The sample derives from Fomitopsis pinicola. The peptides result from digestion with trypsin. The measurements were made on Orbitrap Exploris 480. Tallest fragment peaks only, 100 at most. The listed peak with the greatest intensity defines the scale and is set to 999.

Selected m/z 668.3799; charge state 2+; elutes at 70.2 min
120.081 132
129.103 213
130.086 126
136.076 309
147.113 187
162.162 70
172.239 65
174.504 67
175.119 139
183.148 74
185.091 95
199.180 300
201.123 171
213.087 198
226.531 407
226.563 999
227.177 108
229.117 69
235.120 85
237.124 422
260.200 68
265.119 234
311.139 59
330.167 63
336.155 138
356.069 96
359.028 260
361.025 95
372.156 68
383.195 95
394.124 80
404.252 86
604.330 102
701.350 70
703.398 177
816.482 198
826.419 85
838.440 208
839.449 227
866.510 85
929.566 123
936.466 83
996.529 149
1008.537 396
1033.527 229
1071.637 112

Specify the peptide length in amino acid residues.
The peptide has 13 residues.

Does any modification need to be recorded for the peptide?
No modification to report.

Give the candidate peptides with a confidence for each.
TYAAILVAEGSLK
Confidence in the match: 99%

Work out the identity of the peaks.
| m/z | ion |
|---|---|
| 147.113 | y(1)+ |
| 260.200 | y(2)+ |
| 404.252 | y(4)+ |
| 604.330 | y(6)+ |
| 703.398 | y(7)+ |
| 816.482 | y(8)+ |
| 929.566 | y(9)+ |
| 1071.637 | y(11)+ |
| 265.119 | b(2)+ |
| 336.155 | b(3)+ |
| 129.103 | y(1)-H2O+ |
| 130.086 | y(1)-NH3+ |
| 237.124 | a(2)+ |
| 136.076 | Y immonium |

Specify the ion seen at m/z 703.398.
The peak at m/z 703.398 is y(7)+: the last 7 residues (VAEGSLK), charge 1+.